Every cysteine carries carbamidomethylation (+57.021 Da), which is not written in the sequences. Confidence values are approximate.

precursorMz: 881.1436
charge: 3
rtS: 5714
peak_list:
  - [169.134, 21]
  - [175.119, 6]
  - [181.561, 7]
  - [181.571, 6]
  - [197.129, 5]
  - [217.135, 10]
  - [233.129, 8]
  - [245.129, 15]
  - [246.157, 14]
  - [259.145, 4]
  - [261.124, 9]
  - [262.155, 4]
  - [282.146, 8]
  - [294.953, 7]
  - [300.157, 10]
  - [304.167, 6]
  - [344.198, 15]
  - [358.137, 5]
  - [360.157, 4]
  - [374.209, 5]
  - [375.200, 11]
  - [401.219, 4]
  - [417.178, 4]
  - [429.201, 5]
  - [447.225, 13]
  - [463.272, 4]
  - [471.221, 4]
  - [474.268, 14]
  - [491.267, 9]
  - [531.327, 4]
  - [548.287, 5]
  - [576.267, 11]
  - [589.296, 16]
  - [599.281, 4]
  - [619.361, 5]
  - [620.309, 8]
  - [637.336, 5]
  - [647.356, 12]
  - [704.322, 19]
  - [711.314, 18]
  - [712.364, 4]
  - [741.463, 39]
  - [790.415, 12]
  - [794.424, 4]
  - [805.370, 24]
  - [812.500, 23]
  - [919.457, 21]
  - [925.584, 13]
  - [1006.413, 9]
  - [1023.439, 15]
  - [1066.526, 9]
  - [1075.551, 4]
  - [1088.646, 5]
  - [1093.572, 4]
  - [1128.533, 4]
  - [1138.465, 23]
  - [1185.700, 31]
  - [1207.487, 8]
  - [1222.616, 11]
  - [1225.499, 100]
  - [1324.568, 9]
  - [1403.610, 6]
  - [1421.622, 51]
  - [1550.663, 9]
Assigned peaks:
ion	m/z
y(1)+	175.119
y(4)+	531.327
y(6)+	741.463
y(7)+	812.500
y(8)+	925.584
y(9)+	1088.646
y(10)+	1185.700
b(4)+	358.137
b(5)+	471.221
b(6)+	599.281
b(7)+	712.364
b(11)+	1128.533
int. PFD	360.157
int. PYI	374.209
int. GPFD	417.178
Peptide call: NADGIQLGPFDLSQPYIAPIVK[+42.0106]SR (prob. 0.99)
Precursor error: +6.7 ppm | Backbone bonds with an ion: 12 of 23 | Protein match: NADPH--cytochrome P450 reductase (NCP1, P16603) | Taxon: Saccharomyces cerevisiae | Order not fixed by the main ion series: N1-G4, G8-D11, L12-Q14, P19-I20, V21-S23

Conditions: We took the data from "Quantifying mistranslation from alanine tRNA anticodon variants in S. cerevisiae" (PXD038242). Sample species: Saccharomyces cerevisiae. Recorded for this sample: material: cells; medium: medium lacking leucine and uracil. The proteins underwent trypsin digestion. Acquisition: HCD on Orbitrap Eclipse.